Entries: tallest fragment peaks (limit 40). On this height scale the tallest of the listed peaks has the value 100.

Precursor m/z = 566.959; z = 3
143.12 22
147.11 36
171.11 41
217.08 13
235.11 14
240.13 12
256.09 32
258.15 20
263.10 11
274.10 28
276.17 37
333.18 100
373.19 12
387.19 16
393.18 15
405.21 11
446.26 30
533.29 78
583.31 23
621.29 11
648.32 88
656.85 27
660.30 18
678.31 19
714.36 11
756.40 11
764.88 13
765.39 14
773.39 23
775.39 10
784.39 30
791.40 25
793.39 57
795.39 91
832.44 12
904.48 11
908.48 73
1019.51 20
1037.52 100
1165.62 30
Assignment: LGTDFKELFDSIGEK
Certainty: almost certain, 99%
Could also be: -
Modified residues: none; Calculated mass: 1697.8512 Da; Intensity explained: 86%; Cleavages seen: 13 of 14; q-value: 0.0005; Source protein: dTDP-4-dehydrorhamnose reductase (rfbD, D5RFH7); Location: 11-25; Protein's organism: Fusobacterium nucleatum; Neutral mass: 1697.855 Da
Labelled peaks: a2+ (143.12), y1+ (147.11), b2+ (171.11), internal TD (217.08), internal DF-CO (235.11), internal GTD-H2O (256.09), y2-H2O+ (258.15), internal DF (263.10), internal GTD (274.10), y3+ (333.18), internal FKE (405.21), y4+ (446.26), y5+ (533.29), y10++ (583.31), y6+ (648.32), y11++ (656.85), y12++ (714.36), y13++ (764.88), y13++ 13C (765.39), b7-H2O+ (773.39), y14-H2O++ (784.39), b7+ (791.40), y14++ (793.39), y7+ (795.39), b8+ (904.48), y8+ (908.48), y9-H2O+ (1019.51), y9+ (1037.52), y10+ (1165.62)

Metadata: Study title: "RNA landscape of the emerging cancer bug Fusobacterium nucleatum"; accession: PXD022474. The sample was prepared from Fusobacterium nucleatum subsp. nucleatum ATCC 23726. The study maps the RNA landscape of Fusobacterium nucleatum and tests the regulatory sRNA FoxI by proteomics. Total protein or outer membrane fractions were analysed from bacteria carrying an empty vector, a FoxI overexpression plasmid, or a plasmid expressing the mutant FoxI-3C, with a gel region of interest analysed. Sample details: strain: ATCC 23726. Protease used: trypsin. Spectra were acquired by HCD fragmentation; the instrument was Orbitrap Fusion.